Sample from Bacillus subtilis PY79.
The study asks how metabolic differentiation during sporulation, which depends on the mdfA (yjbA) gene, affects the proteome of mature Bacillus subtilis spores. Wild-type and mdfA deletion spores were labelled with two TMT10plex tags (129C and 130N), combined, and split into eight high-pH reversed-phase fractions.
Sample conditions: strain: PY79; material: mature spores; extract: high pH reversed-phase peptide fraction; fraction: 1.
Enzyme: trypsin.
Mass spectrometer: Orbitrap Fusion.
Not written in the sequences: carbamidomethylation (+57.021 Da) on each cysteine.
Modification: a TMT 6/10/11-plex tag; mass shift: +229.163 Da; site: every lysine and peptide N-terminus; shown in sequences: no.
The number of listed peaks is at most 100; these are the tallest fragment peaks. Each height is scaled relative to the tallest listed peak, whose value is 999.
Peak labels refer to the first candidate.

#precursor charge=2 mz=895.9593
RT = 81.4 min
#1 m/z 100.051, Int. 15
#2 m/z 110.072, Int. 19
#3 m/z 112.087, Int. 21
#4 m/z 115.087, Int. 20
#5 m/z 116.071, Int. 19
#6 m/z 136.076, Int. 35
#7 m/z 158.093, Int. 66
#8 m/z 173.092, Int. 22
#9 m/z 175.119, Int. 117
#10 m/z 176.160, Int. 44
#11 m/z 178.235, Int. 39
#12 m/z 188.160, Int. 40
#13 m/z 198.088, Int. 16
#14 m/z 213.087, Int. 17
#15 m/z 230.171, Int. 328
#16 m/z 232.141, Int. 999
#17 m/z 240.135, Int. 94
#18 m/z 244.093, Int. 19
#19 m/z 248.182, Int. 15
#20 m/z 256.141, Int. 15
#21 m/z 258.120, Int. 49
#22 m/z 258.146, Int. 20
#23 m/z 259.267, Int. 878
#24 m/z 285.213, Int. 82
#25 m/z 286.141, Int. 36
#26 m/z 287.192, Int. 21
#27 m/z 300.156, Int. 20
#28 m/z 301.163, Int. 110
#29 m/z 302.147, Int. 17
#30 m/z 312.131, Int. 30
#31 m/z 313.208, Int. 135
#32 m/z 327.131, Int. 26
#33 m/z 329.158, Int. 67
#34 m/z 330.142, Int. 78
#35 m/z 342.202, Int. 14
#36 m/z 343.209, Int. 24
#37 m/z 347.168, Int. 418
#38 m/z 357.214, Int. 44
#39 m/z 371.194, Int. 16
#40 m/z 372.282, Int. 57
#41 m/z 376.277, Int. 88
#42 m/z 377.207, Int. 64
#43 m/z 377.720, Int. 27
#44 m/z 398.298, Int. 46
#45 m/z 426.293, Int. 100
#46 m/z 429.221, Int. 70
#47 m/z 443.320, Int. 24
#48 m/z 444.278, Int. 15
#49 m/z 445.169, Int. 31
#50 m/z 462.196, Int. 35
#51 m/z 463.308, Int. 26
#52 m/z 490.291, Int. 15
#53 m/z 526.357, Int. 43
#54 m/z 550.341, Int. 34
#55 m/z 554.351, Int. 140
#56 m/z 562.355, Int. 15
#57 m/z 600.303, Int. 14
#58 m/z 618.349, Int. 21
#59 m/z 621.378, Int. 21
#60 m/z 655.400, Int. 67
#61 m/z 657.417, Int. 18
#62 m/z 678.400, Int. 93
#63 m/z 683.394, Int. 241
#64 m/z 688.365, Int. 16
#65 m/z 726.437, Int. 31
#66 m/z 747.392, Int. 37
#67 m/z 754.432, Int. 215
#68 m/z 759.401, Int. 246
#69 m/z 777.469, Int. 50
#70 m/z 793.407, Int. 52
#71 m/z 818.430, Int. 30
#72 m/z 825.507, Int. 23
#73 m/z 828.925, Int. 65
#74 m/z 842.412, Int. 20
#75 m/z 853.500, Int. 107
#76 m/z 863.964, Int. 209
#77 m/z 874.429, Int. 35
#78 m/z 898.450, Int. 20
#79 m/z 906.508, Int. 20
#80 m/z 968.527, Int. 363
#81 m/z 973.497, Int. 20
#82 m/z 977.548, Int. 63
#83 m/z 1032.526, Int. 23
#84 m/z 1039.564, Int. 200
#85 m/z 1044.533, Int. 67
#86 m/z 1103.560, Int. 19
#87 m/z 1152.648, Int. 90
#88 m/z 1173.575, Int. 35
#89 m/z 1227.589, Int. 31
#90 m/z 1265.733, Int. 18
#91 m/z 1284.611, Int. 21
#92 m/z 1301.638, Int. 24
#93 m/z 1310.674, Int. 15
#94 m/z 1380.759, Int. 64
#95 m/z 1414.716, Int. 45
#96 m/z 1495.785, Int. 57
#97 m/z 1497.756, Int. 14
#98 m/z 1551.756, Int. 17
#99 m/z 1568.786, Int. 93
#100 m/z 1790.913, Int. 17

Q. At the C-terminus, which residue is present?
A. Arginine (R).

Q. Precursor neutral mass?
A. 1789.904 Da; that is (m/z − 1.00728) times 2.

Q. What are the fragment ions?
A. {"imm(R-NH3)": 112.087, "y1-NH3": 158.093, "y1": 175.119, "whole tag": 230.171, "y2": 232.141, "int(AVD)": 286.141, "int(EAV)": 300.156, "y3-H2O": 329.158, "y3-NH3": 330.142, "int(LID)": 342.202, "y3": 347.168, "int(LQE)": 371.194, "b1": 377.207, "b2-CH4SO": 426.293, "y4-NH3": 445.169, "y4": 462.196, "b2": 490.291, "b3-CH4SO": 554.351, "b3": 618.349, "b4-CH4SO": 683.394, "y6": 688.365, "b4": 747.392, "b5-CH4SO": 754.432, "y7": 759.401, "b5": 818.430, "b6-CH4SO": 853.500, "precursor-CH4SO^2": 863.964, "y8": 874.429, "b7-CH4SO": 968.527, "y9": 973.497, "b7": 1032.526, "b8-CH4SO": 1039.564, "y10": 1044.533, "b8": 1103.560, "b9-CH4SO": 1152.648, "y11": 1173.575, "b10-CH4SO": 1265.733, "y12-NH3": 1284.611, "y12": 1301.638, "b11-CH4SO": 1380.759, "y13": 1414.716, "b12-CH4SO": 1495.785, "precursor": 1790.913}

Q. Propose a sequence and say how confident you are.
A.
1. M[Oxidation]LQEAVDALIDN[Deamidated]GR, probability 0.99

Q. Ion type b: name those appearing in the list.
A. b1, b2, b3, b4, b5, b7 and b8.